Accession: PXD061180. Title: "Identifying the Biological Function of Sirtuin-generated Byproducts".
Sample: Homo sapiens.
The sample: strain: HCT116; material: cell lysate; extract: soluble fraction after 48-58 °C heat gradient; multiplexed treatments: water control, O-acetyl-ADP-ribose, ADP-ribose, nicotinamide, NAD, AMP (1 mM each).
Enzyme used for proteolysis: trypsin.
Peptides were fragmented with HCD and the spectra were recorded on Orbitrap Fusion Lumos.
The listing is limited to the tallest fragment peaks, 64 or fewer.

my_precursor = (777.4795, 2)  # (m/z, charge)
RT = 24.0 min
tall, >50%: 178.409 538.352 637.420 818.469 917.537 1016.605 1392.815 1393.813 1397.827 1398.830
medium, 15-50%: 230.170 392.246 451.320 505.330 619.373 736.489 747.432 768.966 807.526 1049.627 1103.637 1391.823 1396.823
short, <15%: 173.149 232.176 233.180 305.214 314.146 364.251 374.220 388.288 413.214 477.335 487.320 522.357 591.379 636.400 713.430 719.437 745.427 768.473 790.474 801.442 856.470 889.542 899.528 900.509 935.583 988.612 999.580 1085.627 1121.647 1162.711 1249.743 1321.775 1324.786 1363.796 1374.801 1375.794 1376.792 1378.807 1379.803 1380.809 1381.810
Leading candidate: (tmtpro)-SLNQAVVSK(tmtpro)
Match confidence: 0.99
Formula: C56[13C]14H122N14[15N]4O20
Calculated mass: 1552.9434 Da
Intensity explained: 55%
Backbone bonds with an ion: 8 of 8
Taxon: Homo sapiens
Specificity: one end was not made by the enzyme
Stretches of unproven order: none
Ions assigned:
451.320,y1
538.352,y2
637.420,y3
736.489,y4
807.526,y5
935.583,y6
1049.627,y7
1162.711,y8
392.246,b1
505.330,b2
619.373,b3
747.432,b4
818.469,b5
917.537,b6
1016.605,b7
1103.637,b8
487.320,b2-H2O
801.442,b5-NH3
899.528,b6-H2O
900.509,b6-NH3
999.580,b7-NH3
1085.627,b8-H2O
364.251,a1
477.335,a2
591.379,a3
719.437,a4
790.474,a5
889.542,a6
988.612,a7
768.473,prec-H2O++
768.966,prec-NH3++
314.146,internal-NQA
413.214,internal-NQAV
305.214,cleaved tag